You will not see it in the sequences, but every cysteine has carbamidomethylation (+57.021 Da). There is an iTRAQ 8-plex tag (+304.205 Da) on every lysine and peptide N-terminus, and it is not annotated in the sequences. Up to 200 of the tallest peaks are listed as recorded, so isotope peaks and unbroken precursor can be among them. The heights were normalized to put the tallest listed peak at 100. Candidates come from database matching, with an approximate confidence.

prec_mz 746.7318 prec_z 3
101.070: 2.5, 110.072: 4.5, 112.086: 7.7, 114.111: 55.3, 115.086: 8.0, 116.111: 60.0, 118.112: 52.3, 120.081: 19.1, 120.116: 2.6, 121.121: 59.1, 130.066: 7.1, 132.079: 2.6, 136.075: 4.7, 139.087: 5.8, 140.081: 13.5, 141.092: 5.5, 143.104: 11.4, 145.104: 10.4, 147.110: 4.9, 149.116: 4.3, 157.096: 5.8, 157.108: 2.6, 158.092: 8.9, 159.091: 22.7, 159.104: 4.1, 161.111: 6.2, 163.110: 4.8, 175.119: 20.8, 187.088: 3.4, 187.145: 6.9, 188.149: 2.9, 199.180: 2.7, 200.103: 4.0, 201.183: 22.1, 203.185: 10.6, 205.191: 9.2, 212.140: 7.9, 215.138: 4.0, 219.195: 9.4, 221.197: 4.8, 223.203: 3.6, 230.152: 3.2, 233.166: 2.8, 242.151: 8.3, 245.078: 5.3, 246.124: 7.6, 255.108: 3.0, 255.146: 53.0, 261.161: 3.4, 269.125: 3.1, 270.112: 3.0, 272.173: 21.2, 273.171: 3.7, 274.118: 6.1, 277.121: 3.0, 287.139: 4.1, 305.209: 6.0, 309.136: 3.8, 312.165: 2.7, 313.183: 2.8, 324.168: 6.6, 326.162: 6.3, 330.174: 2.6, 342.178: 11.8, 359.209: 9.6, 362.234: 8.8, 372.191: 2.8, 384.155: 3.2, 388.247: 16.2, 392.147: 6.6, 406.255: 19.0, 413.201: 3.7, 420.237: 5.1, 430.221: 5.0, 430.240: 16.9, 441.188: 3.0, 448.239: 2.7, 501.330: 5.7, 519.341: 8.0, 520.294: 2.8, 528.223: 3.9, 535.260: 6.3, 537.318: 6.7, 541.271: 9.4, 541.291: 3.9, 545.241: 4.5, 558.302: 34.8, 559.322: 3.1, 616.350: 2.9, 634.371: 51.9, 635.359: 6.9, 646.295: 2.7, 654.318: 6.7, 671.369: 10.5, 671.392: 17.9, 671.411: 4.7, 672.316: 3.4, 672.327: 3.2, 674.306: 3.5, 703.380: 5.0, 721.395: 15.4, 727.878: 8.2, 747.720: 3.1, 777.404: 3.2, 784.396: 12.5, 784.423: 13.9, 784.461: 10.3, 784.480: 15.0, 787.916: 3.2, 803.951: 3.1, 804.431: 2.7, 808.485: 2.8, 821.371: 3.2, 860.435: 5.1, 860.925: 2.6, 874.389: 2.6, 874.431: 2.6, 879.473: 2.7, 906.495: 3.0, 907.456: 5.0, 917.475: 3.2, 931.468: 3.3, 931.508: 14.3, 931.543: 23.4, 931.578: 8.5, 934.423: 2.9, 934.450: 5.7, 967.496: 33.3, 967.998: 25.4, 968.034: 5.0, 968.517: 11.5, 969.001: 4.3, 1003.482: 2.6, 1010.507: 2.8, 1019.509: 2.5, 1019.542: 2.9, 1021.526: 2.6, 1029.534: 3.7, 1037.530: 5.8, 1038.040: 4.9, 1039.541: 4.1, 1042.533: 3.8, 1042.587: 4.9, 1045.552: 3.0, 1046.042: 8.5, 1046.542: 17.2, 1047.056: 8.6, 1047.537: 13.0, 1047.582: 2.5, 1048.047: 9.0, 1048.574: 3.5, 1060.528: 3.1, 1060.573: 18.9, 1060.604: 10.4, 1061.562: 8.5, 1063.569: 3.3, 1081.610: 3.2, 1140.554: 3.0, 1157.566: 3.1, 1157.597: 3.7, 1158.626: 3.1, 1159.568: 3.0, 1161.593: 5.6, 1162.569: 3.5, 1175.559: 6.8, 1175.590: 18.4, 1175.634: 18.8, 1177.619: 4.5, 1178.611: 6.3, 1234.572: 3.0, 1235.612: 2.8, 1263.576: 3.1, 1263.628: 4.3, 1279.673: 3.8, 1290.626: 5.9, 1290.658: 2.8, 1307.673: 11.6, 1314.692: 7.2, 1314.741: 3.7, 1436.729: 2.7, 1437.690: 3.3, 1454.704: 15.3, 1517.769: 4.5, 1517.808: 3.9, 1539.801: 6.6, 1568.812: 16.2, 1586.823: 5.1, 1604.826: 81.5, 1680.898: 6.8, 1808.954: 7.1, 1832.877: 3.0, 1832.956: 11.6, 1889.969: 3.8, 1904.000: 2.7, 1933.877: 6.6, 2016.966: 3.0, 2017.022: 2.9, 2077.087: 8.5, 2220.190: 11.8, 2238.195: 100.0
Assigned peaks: 175.119 (y1), 272.173 (y2), 359.209 (y3), 430.240 (y4), 558.302 (y5), 671.392 (y6), 784.461 (y7), 931.543 (y8), 1060.573 (y9), 1175.590 (y10), 1517.769 (y12), 1604.826 (y13), 860.435 (y14^2+), 1832.956 (y15), 406.255 (b1), 519.341 (b2), 634.371 (b3), 721.395 (b4), 1063.569 (b6), 1178.611 (b7), 1307.673 (b8), 654.318 (b8^2+), 1454.704 (b9), 727.878 (b9^2+), 784.396 (b10^2+), 1680.898 (b11), 1808.954 (b12), 157.108 (y1-18), 158.092 (y1-17), 255.146 (y2-17), 342.178 (y3-17), 541.271 (y5-17), 1042.587 (y9-18), 1157.597 (y10-18), 1314.692 (y11-17), 1586.823 (y13-18), 501.330 (b2-18), 616.350 (b3-18), 703.380 (b4-18), 1046.542 (b6-17), 1161.593 (b7-17), 1290.626 (b8-17), 1436.729 (b9-18), 1437.690 (b9-17), 931.508 (b13-18^2+), 2238.195 (parent), 200.103 (QA internal), 233.166 (FL-28 internal), 242.151 (IQ internal), 245.078 (DE internal), 246.124 (SW-28 internal), 261.161 (FL internal), 274.118 (SW internal), 392.147 (DEF internal), 430.221 (SWR internal), 101.070 (imm Q), 112.086 (imm R-17), 159.091 (imm W), 114.111 (reporter), 116.111 (reporter), 118.112 (reporter), 120.116 (reporter), 121.121 (reporter), 1047.537 (b6-17 isotope)
Proposed sequence: TLDSWRDEFLIQASPR
Conf.: confident, 99%
Close rivals: none found
PTMs: only the fixed ones; Monoisotopic mass: 2237.1747 Da; Bond coverage: 14 of 15; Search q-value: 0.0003; Protein match: Ras-related protein Rab-7a (RAB7A, A0ABI7WWQ7); Protein positions: 98-113; Species: Felis catus; Precursor neutral mass: 2237.174 Da

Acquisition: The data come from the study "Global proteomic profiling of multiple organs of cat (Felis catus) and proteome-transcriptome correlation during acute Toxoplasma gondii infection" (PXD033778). The sample was obtained from Felis catus. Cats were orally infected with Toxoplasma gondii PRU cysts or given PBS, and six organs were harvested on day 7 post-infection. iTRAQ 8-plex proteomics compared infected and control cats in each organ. Sample conditions: time: 7 days post-infection. Protein cleavage by trypsin. Instrument | TripleTOF 5600.